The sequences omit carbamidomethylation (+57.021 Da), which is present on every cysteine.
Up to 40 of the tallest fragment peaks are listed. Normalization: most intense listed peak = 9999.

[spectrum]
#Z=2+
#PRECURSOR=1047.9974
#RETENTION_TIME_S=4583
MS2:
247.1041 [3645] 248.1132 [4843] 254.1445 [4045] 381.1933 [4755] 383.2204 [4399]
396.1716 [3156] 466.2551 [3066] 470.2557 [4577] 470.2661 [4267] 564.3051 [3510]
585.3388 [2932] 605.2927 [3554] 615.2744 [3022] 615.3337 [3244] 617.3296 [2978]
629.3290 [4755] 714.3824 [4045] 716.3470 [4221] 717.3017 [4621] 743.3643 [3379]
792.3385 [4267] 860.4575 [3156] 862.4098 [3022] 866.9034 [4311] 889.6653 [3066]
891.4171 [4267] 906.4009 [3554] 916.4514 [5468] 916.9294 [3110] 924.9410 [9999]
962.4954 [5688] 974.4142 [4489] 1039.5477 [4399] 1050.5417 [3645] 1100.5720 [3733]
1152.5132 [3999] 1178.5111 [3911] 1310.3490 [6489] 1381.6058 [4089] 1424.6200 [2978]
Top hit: TVMETALNEYNLSPSVVPM (tentative)
Identified fragments:
m/z 615.2744: b6-H2O
m/z 629.3290: y6
m/z 1152.5132: b10

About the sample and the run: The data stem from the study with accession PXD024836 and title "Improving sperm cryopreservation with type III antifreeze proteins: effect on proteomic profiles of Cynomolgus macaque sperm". The sample: organism: Macaca fascicularis; material: sperm. The digesting enzyme was trypsin. The instrument was timsTOF Pro.